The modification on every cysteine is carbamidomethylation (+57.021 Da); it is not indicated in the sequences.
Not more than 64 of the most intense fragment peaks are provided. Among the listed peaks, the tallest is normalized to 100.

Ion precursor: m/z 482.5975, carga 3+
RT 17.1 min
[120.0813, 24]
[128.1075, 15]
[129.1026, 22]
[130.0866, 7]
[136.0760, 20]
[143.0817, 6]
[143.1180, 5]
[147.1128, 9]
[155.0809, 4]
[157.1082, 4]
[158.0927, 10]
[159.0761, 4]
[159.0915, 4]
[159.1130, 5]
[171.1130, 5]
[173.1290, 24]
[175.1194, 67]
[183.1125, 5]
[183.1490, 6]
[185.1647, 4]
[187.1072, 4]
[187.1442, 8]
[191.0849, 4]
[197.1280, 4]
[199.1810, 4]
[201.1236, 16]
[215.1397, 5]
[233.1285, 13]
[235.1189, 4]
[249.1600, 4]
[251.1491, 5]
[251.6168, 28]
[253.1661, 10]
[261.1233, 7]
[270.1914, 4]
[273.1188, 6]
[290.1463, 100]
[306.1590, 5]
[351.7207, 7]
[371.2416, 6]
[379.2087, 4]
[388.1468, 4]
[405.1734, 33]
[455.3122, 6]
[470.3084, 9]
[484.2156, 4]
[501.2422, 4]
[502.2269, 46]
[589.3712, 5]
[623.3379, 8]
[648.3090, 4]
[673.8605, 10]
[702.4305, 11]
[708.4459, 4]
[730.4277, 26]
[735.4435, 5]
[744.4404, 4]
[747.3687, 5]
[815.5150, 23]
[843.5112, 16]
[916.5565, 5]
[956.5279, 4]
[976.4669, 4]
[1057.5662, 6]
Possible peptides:
1) VTLRPYLTPN(deam)DR | near certain, 99%
Modified residues: deamidation on N10; Calculated monoisotopic mass: 1444.7674 Da; Backbone bonds with an ion: 9 of 11; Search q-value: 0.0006; Measured neutral mass: 1444.771 Da
Identified fragments: 175.1194 is y1, 290.1463 is y2, 405.1734 is y3, 502.2269 is y4, 251.6168 is y4 2+, 976.4669 is y8, 623.3379 is y10 2+, 673.8605 is y11 2+, 201.1236 is b2, 470.3084 is b4, 730.4277 is b6, 843.5112 is b7, 157.1082 is y1-H2O, 158.0927 is y1-NH3, 273.1188 is y2-NH3, 388.1468 is y3-NH3, 484.2156 is y4-H2O, 183.1125 is b2-H2O, 173.1290 is a2, 702.4305 is a6, 815.5150 is a7, 187.1442 is int(TL-CO), 197.1280 is int(TL-H2O), 215.1397 is int(TL), 233.1285 is int(PY-CO), 261.1233 is int(PY), 270.1914 is int(LR), 371.2416 is int(TLR), 136.0760 is imm. Y

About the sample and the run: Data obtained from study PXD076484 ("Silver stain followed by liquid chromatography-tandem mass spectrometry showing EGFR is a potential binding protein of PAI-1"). The material is from Homo sapiens. The sample: strain: Panc-1; material: pancreatic ductal adenocarcinoma cells; treatment: pull-down with bait Flag-PAI-1; extract: anti-Flag immunoprecipitate. The peptides come from proteins digested with trypsin. Spectra were recorded on Q Exactive Plus using HCD fragmentation.